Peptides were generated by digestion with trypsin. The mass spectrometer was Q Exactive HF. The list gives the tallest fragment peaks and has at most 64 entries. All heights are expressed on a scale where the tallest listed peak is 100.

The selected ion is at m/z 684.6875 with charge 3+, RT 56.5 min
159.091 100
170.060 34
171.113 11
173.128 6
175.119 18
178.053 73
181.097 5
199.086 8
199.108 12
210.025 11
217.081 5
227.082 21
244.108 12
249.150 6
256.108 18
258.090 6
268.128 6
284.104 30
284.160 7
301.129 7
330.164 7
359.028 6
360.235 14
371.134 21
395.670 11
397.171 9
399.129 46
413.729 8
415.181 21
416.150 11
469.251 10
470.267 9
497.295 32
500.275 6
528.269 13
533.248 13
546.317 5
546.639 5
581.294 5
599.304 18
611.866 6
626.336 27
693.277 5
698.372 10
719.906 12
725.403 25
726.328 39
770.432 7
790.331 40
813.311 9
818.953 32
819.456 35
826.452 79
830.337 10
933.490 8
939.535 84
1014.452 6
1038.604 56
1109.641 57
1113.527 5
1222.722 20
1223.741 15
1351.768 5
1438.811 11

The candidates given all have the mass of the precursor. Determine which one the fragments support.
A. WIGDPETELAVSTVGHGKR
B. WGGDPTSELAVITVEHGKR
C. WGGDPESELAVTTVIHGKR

B, sequence WGGDPTSELAVITVEHGKR. Totals of matched b and y ions: 5 for A, 25 for B and 10 for C.

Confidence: confident
Peak labels: 159.091 (W immonium), 939.535 (y8), 826.452 (y7), 1109.641 (y10), 1038.604 (y9), 819.456 (y15++ isotope), 497.295 (y4), 818.953 (y15++), 626.336 (y5), 725.403 (y6), 415.181 (internal-PTSE), 1222.722 (y11), 599.304 (internal-PTSELA), 175.119 (y1), 1223.741 (y11 isotope), 360.235 (y3), 528.269 (internal-PTSEL), 199.108 (internal-PT), 244.108 (b2), 719.906 (y13++), 1438.811 (y13), 171.113 (internal-AV), 830.337 (b8), 470.267 (y8++), 413.729 (y7++), 933.490 (y18++), 330.164 (internal-SEL), 301.129 (b3), 770.432 (y14++), 1014.452 (b10), 249.150 (y4++), 611.866 (y11++), 1351.768 (y12), 1113.527 (b11), 181.097 (internal-PT-H2O), 217.081 (internal-SE), 546.317 (y10-H2O++)